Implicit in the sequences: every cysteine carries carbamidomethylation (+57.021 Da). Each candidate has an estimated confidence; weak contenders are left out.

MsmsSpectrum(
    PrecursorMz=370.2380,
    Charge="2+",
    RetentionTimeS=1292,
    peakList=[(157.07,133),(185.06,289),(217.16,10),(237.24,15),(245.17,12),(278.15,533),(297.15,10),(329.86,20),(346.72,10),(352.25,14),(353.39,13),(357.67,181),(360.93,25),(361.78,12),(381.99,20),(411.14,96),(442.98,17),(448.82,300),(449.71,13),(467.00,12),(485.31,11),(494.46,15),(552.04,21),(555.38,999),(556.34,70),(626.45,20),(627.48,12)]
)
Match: IAPPTLK
Estimated confidence: fairly high
PTMs: none
Calculated monoisotopic mass: 738.4640 Da
Precursor mass error: -3.4 ppm
Explained intensity: 71%
Protein match: Uncharacterized protein YlaL (ylaL, O07636)
Protein positions: 61-67
Organism: Bacillus subtilis
Measured neutral mass: 738.461 Da
Order taken from the database: P3-K7
Peaks accounted for:
a2 157.07
b2 185.06
y5++ 278.15
y5 555.38
y5 iso1 556.34
y6 626.45

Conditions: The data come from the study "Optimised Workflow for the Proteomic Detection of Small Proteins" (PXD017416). The sample was taken from Bacillus subtilis subsp. subtilis str. 168. Sample details: strain: 168 trp+; material: cells (intracellular proteins); extract: Arg-C digest; method: LTQ Orbitrap Elite, CID. The method of fragmentation was CID. Fragment m/z values are accurate only to about 0.5.